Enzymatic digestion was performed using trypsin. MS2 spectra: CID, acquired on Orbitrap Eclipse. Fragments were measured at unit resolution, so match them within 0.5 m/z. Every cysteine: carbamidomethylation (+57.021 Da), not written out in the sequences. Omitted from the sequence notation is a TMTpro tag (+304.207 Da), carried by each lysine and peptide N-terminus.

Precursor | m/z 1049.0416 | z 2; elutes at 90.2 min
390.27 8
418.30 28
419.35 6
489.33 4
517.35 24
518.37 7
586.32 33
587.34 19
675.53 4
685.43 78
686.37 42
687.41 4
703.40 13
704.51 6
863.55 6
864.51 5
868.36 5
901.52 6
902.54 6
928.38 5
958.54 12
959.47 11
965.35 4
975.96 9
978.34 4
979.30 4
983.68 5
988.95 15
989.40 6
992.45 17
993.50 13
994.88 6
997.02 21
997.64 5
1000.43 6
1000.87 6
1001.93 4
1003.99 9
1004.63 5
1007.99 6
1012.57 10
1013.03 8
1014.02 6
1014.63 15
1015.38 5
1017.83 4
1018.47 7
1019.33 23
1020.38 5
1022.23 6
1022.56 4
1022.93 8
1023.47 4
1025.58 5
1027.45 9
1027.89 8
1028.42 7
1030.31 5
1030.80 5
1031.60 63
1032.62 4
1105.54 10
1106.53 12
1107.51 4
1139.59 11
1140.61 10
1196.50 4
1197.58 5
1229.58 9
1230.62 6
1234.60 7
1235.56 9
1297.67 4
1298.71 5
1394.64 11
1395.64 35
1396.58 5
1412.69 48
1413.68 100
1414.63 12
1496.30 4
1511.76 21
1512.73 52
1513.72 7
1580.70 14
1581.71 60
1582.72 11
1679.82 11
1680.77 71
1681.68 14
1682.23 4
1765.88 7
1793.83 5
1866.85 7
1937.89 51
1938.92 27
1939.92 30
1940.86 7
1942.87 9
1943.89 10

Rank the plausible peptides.
IVWCEFGTDVPGVSAR - 0.99

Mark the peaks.
390.27 = a_1+, 418.30 = b_1+, 419.35 = b_1+ isotope, 517.35 = b_2+, 518.37 = b_2+ isotope, 586.32 = y_6+, 675.53 = a_3+, 685.43 = y_7+, 686.37 = y_7+ isotope, 703.40 = b_3+, 704.51 = b_3+ isotope, 863.55 = b_4+, 901.52 = y_9+, 958.54 = y_10+, 992.45 = b_5+, 993.50 = b_5+ isotope, 1105.54 = y_11+, 1139.59 = b_6+, 1140.61 = b_6+ isotope, 1196.50 = b_7+, 1234.60 = y_12+, 1297.67 = b_8+, 1394.64 = y_13+, 1412.69 = b_9+, 1511.76 = b_10+, 1580.70 = y_14+, 1679.82 = y_15+